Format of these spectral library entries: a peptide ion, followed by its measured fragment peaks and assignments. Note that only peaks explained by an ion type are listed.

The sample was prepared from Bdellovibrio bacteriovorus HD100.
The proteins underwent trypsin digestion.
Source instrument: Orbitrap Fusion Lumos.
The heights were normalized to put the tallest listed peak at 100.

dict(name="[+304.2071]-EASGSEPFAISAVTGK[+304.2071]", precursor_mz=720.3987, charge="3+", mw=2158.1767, data={201.12: (2.2, "int IS"), 217.13: (12.4, "int PF-CO"), 245.13: (11.2, "int PF"), 254.15: (3.6, "int AIS-H2O"), 258.14: (1.1, "int SAV"), 272.16: (3.6, "int AIS"), 305.21: (2.8, "tag ion"), 316.16: (19.8, "int PFA"), 359.19: (1.6, "int SAVT"), 429.25: (2.4, "int PFAI"), 434.26: (3.8, "b1"), 451.32: (13.8, "y1"), 505.29: (4.8, "b2"), 508.34: (46.5, "y2"), 592.32: (5.2, "b3"), 609.39: (54.7, "y3"), 631.34: (1.7, "b4-H2O"), 649.35: (6.6, "b4"), 690.45: (1.2, "y4-H2O"), 708.38: (2.0, "a5"), 708.45: (23.4, "y4"), 718.37: (6.3, "b5-H2O"), 736.38: (11.5, "b5"), 779.49: (9.0, "y5"), 837.42: (5.3, "a6"), 847.41: (11.1, "b6-H2O"), 848.51: (1.6, "y6-H2O"), 865.42: (100.0, "b6"), 866.53: (13.7, "y6"), 962.47: (1.1, "b7"), 979.61: (2.7, "y7"), 1081.55: (2.3, "a8"), 1109.54: (10.3, "b8"), 1180.58: (17.2, "b9"), 1293.66: (1.9, "b10")})
Reliability: confident

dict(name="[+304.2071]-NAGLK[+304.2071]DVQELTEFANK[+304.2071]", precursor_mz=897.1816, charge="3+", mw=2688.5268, data={258.11: (5.4, "int QE"), 305.21: (35.1, "tag ion"), 419.26: (40.4, "b1"), 451.32: (59.7, "y1"), 490.29: (24.2, "b2"), 546.85: (20.0, "b5++"), 547.31: (12.8, "b3"), 548.33: (9.4, "y2-NH3"), 565.36: (67.5, "y2"), 604.37: (100.0, "b6++"), 636.40: (70.3, "y3"), 653.90: (33.3, "b7++"), 660.40: (19.0, "b4"), 717.93: (41.3, "b8++"), 782.45: (79.6, "b9++"), 838.99: (49.7, "b10++"), 889.51: (35.2, "b11++"), 891.51: (45.2, "prec-NH3+++"), 912.51: (32.9, "y5"), 945.03: (10.3, "b12-H2O++"), 945.54: (20.1, "b12-H2O++ 13C"), 954.04: (40.1, "b12++"), 1013.56: (57.9, "y6"), 1027.57: (24.1, "b13++"), 1063.10: (9.4, "b14++"), 1100.62: (6.4, "y14++"), 1126.64: (20.6, "y7"), 1306.79: (8.3, "b7"), 1383.74: (8.4, "y9"), 1482.81: (13.1, "y10"), 1563.89: (9.6, "b9")})
Reliability: confident

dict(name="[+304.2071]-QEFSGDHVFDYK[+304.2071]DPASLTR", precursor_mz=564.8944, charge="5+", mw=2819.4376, data={110.07: (22.0, "Imm-H"), 136.08: (33.0, "Imm-Y"), 259.14: (10.0, "y2-NH3"), 276.17: (11.8, "y2"), 305.21: (39.0, "tag ion"), 322.69: (25.9, "y6++"), 389.25: (14.5, "y3"), 476.28: (100.0, "y4"), 544.31: (82.5, "b2-H2O"), 544.75: (65.5, "b7-NH3++"), 547.32: (43.0, "y5"), 644.37: (96.0, "y6"), 677.89: (9.5, "y9++"), 725.33: (54.1, "b10-NH3++"), 735.40: (11.9, "y10++"), 806.87: (5.2, "b11-NH3++"), 808.93: (9.4, "y11++"), 809.43: (18.2, "y11++ 13C"), 826.42: (19.2, "int DYK[+304.2071]D"), 858.46: (9.9, "y12++"), 950.45: (5.3, "b6-H2O"), 951.44: (15.7, "b6-NH3"), 968.46: (3.0, "b6"), 1088.50: (3.8, "b7-NH3")})
Reliability: confident

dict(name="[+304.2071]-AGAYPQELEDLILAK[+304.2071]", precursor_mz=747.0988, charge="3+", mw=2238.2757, data={225.12: (1.4, "int EL-H2O"), 226.12: (10.6, "int PQ"), 227.17: (1.1, "int LI"), 243.13: (3.0, "int EL"), 245.08: (2.6, "int ED"), 305.21: (2.9, "tag ion"), 355.16: (27.9, "int PQE"), 358.16: (7.0, "int LED"), 376.25: (2.9, "b1"), 433.27: (2.0, "b2"), 451.32: (30.7, "y1"), 468.24: (3.7, "int PQEL"), 476.31: (1.5, "a3"), 487.20: (3.3, "int ELED"), 504.31: (16.5, "b3"), 522.36: (41.2, "y2"), 597.29: (3.3, "int PQELE"), 635.44: (34.8, "y3"), 639.38: (7.1, "a4"), 667.37: (100.0, "b4"), 712.31: (19.7, "int PQELED"), 861.61: (1.5, "y5"), 892.48: (12.3, "b6"), 976.64: (1.5, "y6"), 993.53: (1.0, "a7"), 1021.53: (13.7, "b7"), 1134.61: (1.7, "b8"), 1378.68: (5.0, "b10"), 1491.76: (1.1, "b11")})
Reliability: confident